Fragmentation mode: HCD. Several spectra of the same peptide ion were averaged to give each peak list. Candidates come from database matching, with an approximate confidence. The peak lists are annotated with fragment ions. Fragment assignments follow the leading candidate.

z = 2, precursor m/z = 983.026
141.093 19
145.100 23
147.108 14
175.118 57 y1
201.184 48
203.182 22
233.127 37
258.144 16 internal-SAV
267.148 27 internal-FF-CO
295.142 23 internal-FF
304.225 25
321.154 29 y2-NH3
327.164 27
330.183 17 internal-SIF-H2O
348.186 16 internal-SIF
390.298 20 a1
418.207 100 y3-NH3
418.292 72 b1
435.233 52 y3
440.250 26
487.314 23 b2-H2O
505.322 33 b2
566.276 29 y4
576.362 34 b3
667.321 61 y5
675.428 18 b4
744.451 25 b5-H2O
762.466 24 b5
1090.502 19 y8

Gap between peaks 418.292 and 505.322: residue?
Gap: 87.030 | Match: serine (S) | Residue mass: 87.032

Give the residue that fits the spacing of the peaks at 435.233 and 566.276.
The gap comes to 131.043. The residue that fits is methionine (M), residue mass 131.040.

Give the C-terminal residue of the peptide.
Arginine, written R.

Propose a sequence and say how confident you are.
{"(+304.21)-ISAVSIFFETMPYR": "high"}

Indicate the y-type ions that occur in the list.
y1, y3, y4, y5 and y8.

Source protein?
Serine hydroxymethyltransferase 1, mitochondrial (SHM1, Q9SZJ5), residues 189 to 202 (shared; other genes: 1).